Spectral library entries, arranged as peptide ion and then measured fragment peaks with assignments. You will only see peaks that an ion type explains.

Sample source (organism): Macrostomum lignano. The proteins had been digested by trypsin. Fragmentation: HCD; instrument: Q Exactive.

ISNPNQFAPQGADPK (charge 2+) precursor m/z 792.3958
(101.072 6) <imm Q>
(120.081 6) <imm F>
(129.102 28) <y1-H2O>
(130.086 4) <y1-NH3>
(147.113 11) <y1>
(173.129 5) <a2>
(183.113 3) <b2-H2O>
(184.073 11) <SN-H2O internal>
(184.108 7) <NP-CO internal>
(201.124 7) <b2>
(202.082 3) <SN internal>
(212.103 30) <NP internal>
(226.119 12) <PQ internal>
(226.155 11) <y2-H2O>
(243.109 6) <NQ internal>
(244.166 100) <y2>
(297.156 8) <b3-H2O>
(315.166 5) <b3>
(340.162 29) <PNQ internal>
(354.177 5) <APQG internal>
(359.193 7) <y3>
(412.219 3) <b4>
(469.204 83) <PQGAD internal>
(487.227 5) <PNQF internal>
(487.253 7) <y5>
(558.267 12) <PNQFA internal>
(635.315 13) <y12 2+>
(694.356 4) <y7-H2O>
(712.364 59) <y7>
(783.400 29) <y8>
(930.471 22) <y9>
(1041.503 5) <y10-NH3>
(1058.524 9) <y10>
(1172.570 4) <y11>
(1269.626 10) <y12>
Match confidence: near certain

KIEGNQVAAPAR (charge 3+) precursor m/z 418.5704
(101.072 14) <imm Q>
(102.056 5) <imm E>
(112.087 4) <imm R-NH3>
(115.087 7) <AA-CO internal>
(141.102 5) <AP-CO internal>
(143.082 4) <AA internal>
(158.093 5) <y1-NH3>
(169.097 9) <AP internal>
(172.072 4) <GN internal>
(172.108 11) <y3 2+>
(175.119 37) <y1>
(229.129 4) <y2-NH3>
(240.134 4) <AAP internal>
(242.186 4) <b2>
(246.156 5) <y2>
(271.651 6) <b5 2+>
(326.182 24) <y3-NH3>
(335.680 4) <b6 2+>
(343.209 26) <y3>
(371.229 7) <b3>
(414.246 30) <y4>
(428.251 4) <b4>
(429.173 5) <EGNQ internal>
(485.284 100) <y5>
(525.267 10) <b5-NH3>
(542.295 5) <b5>
(584.352 9) <y6>
(653.326 11) <b6-NH3>
(670.352 19) <b6>
Match confidence: near certain

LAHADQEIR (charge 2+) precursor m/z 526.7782
(101.072 3) <imm Q>
(102.055 2) <imm E>
(110.072 100) <imm H>
(112.087 3) <imm R-NH3>
(157.134 11) <a2>
(158.093 5) <y1-NH3>
(175.119 23) <y1>
(181.108 14) <AH-CO internal>
(185.129 4) <b2>
(209.103 40) <AH internal>
(271.176 4) <y2-NH3>
(280.141 3) <AHA internal>
(288.203 32) <y2>
(304.177 8) <b3-H2O>
(322.187 25) <b3>
(324.130 5) <HAD internal>
(373.135 2) <DQE internal>
(393.225 3) <b4>
(417.247 2) <y3>
(425.712 4) <y7-H2O 2+>
(426.208 2) <y7-NH3 2+>
(434.717 83) <y7 2+>
(444.173 3) <ADQE internal>
(452.188 2) <HADQ internal>
(470.236 16) <y8 2+>
(508.252 2) <b5>
(545.305 26) <y4>
(636.310 2) <b6>
(643.306 2) <y5-NH3>
(660.332 31) <y5>
(731.369 71) <y6>
(765.354 3) <b7>
(868.427 13) <y7>
(939.464 3) <y8>
Match confidence: near certain

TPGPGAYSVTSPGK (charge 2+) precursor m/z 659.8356
(127.087 16) <PG-CO internal>
(129.102 48) <y1-H2O>
(130.086 10) <y1-NH3>
(136.076 25) <imm Y>
(147.113 22) <y1>
(155.082 30) <PG internal>
(171.113 42) <a2>
(186.123 8) <y2-H2O>
(199.108 21) <b2>
(201.123 6) <VT internal>
(204.135 19) <y2>
(212.103 15) <GPG internal>
(226.118 13) <PGA internal>
(228.134 5) <a3>
(238.118 12) <b3-H2O>
(256.128 14) <b3>
(283.139 11) <GPGA internal>
(283.176 7) <y3-H2O>
(292.128 7) <GAY internal>
(301.187 100) <y3>
(309.155 7) <PGPG internal>
(353.182 6) <b4>
(371.193 6) <y4-NH3>
(380.192 9) <PGPGA internal>
(388.219 23) <y4>
(489.265 16) <y5>
(532.276 28) <y11 2+>
(543.259 6) <PGPGAY internal>
(560.783 6) <y12 2+>
(588.335 8) <y6>
(609.310 19) <y13 2+>
(675.365 15) <y7>
(838.428 11) <y8>
(909.462 5) <y9>
(966.485 8) <y10>
Match confidence: near certain

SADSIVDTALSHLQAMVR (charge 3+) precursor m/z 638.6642
(101.072 23) <imm Q>
(110.072 100) <imm H>
(131.082 97) <a2>
(158.092 15) <y1-NH3>
(159.077 73) <b2>
(175.119 88) <y1>
(274.103 30) <b3>
(274.188 17) <y2>
(343.125 27) <b4-H2O>
(361.136 17) <b4>
(427.738 13) <y7 2+>
(604.324 21) <y5>
(613.837 16) <y11 2+>
(671.352 15) <y12 2+>
(717.410 20) <y6>
(720.885 20) <y13 2+>
(854.468 20) <y7>
(941.500 40) <y8>
(1054.585 15) <y9>
Match confidence: near certain

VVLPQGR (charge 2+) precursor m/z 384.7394
(101.071 2) <imm Q>
(112.087 1) <imm R-NH3>
(157.108 1) <y1-H2O>
(158.093 4) <y1-NH3>
(171.149 100) <a2>
(175.119 16) <y1>
(183.149 3) <LP-CO internal>
(185.165 4) <VL-CO internal>
(198.124 3) <PQ-CO internal>
(199.145 54) <b2>
(211.145 2) <LP internal>
(213.160 1) <VL internal>
(215.114 1) <y2-NH3>
(220.617 3) <y4-NH3 2+>
(226.119 14) <PQ internal>
(229.130 36) <y4 2+>
(232.141 7) <y2>
(283.141 3) <PQG internal>
(285.672 4) <y5 2+>
(343.173 3) <y3-NH3>
(360.199 10) <y3>
(439.242 4) <y4-H2O>
(440.225 9) <y4-NH3>
(457.252 91) <y4>
(553.309 4) <y5-NH3>
(570.336 56) <y5>
(669.405 11) <y6>
Match confidence: near certain